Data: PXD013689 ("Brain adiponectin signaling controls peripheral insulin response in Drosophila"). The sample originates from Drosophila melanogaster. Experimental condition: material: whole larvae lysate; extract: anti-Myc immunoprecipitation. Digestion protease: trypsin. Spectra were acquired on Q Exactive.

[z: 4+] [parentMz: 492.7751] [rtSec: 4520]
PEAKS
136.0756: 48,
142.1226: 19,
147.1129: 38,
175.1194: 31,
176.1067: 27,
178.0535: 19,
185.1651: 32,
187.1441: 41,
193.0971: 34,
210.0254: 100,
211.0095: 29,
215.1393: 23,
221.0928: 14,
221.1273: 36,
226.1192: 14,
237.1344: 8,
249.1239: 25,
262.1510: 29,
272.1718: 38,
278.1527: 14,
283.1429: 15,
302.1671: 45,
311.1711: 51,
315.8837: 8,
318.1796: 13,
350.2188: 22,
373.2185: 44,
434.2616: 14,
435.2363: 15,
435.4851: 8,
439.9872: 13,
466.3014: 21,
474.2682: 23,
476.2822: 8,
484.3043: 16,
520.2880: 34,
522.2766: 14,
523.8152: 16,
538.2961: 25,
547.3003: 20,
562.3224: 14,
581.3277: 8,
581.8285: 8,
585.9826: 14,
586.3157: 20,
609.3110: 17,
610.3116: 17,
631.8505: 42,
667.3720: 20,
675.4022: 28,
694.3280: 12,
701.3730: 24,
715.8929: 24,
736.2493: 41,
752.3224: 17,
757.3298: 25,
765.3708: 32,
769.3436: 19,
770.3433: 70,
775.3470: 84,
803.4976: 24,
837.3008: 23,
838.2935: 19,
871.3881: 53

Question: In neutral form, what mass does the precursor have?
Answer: The value is 1967.071 Da, the product of (m/z − 1.00728) and 4.

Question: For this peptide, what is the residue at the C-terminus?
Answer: It is lysine (K).

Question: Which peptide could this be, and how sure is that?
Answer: IVHSTPATDDKKLQSSLK (high, 99%)

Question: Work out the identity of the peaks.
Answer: 147.1129 y1, 185.1651 a2, 318.1796 b6^2+, 350.2188 b3, 434.2616 y4, 466.3014 y8^2+, 520.2880 b5-H2O, 523.8152 y9^2+, 538.2961 b5, 562.3224 y5, 581.3277 y10^2+, 581.8285 y10^2+ iso1, 585.9826 y16^3+, 586.3157 y16^3+ iso1, 631.8505 y11^2+, 667.3720 y12^2+, 675.4022 y6, 715.8929 y13^2+, 803.4976 y7

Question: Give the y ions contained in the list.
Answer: y1, y4, y5, y6, y7, y8, y9, y10, y11, y12, y13 and y16.

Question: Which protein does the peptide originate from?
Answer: Transcription factor BTF3 (bic, Q9U9Q7), residues 27 to 44.